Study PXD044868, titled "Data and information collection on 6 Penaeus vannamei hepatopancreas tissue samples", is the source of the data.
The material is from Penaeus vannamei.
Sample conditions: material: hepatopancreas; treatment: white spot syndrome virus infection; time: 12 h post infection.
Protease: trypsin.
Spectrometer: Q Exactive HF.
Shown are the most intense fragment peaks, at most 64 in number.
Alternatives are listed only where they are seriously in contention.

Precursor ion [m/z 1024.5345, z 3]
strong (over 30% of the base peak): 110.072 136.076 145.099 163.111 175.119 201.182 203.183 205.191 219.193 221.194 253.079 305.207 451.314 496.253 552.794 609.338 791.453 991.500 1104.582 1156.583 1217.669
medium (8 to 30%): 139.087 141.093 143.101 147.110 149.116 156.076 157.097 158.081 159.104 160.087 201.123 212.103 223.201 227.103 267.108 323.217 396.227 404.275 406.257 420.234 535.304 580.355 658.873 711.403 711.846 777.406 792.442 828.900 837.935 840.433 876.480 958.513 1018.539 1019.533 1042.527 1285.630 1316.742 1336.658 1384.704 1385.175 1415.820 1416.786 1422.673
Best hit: [+304.2054]-TENQVDLLVVYAHEGGTTEMEK[+304.2054] [99%]
Monoisotopic mass: 3070.5742 Da; Mass error: +2.4 ppm; Cleavages seen: 17 of 21; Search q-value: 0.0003; Protein's organism: Penaeus vannamei
Explained peaks:
* 110.072 = imm(H)
* 136.076 = imm(Y)
* 451.314 = y1
* 991.500 = b6
* 1104.582 = b7
* 1156.583 = y8
* 1217.669 = b8
* 1316.742 = b9
* 1285.630 = y9
* 711.846 = y10^2
* 1422.673 = y10
* 777.406 = b4
* 1415.820 = b10
* 711.403 = y3
* 535.304 = b2
* 876.480 = b5
* 958.513 = b14^2
* 267.108 = int. HE
* 1018.539 = precursor-H2O^3
* 828.900 = y12^2
* 1042.527 = y6
* 840.433 = y4
* 580.355 = y2
* 406.257 = b1